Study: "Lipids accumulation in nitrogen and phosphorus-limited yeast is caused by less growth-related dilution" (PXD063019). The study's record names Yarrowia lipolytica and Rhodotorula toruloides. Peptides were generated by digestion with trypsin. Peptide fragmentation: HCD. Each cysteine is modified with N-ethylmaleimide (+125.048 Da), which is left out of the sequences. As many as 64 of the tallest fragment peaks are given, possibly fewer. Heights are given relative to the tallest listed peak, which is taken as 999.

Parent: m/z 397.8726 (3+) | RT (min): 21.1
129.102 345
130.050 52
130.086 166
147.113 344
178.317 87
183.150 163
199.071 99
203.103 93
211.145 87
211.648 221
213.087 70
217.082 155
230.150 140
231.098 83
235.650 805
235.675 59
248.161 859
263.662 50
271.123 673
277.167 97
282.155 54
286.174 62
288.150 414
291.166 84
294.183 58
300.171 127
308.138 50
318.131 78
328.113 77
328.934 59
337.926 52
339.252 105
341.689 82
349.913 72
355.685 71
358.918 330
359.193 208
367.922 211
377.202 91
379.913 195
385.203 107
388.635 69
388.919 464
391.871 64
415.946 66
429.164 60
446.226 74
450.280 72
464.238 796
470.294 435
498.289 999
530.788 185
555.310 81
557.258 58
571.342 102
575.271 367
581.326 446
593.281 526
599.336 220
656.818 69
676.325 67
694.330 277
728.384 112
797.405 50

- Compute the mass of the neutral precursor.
  1190.596 Da. Working: subtract the proton mass 1.00728 from the m/z, then multiply by 3.

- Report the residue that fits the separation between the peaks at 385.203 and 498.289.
  The residue mass of leucine or isoleucine (L/I) is 113.084, which matches the gap of 113.086.

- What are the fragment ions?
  [(147.113, "y1 +K"), (248.161, "y2 +T"), (377.202, "y3 +E"), (464.238, "y4 +S"), (593.281, "y5 +E"), (694.330, "y6 +T"), (530.788, "y9^2 +RPL"), (288.150, "b2 +MR"), (385.203, "b3 +P"), (498.289, "b4 +L"), (599.336, "b5 +T"), (300.171, "b5^2"), (728.384, "b6 +E"), (129.102, "y1-H2O"), (130.086, "y1-NH3"), (230.150, "y2-H2O"), (359.193, "y3-H2O"), (446.226, "y4-H2O"), (575.271, "y5-H2O"), (676.325, "y6-H2O"), (271.123, "b2-NH3"), (581.326, "b5-H2O"), (291.166, "b5-H2O^2"), (355.685, "b6-H2O^2"), (797.405, "b7-H2O"), (470.294, "a4"), (571.342, "a5"), (391.871, "p-H2O^3"), (183.150, "int PL-CO"), (199.071, "int ES-H2O"), (203.103, "int TE-CO"), (211.145, "int PL"), (213.087, "int TE-H2O"), (217.082, "int ES"), (231.098, "int TE"), (318.131, "int TES")]

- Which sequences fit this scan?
  MRPLTESETK
Estimated probability: 0.99

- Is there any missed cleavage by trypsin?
  No, none.

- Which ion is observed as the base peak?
  m/z 498.289: b4, the first 4 residues (MRPL), charge 1+.

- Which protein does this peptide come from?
  60S ribosome subunit biogenesis protein NIP7 (RHTO0S_05e10902g, A0A061ATT5, Rhodotorula toruloides), residues 1 to 10 (shared; other genes: 2).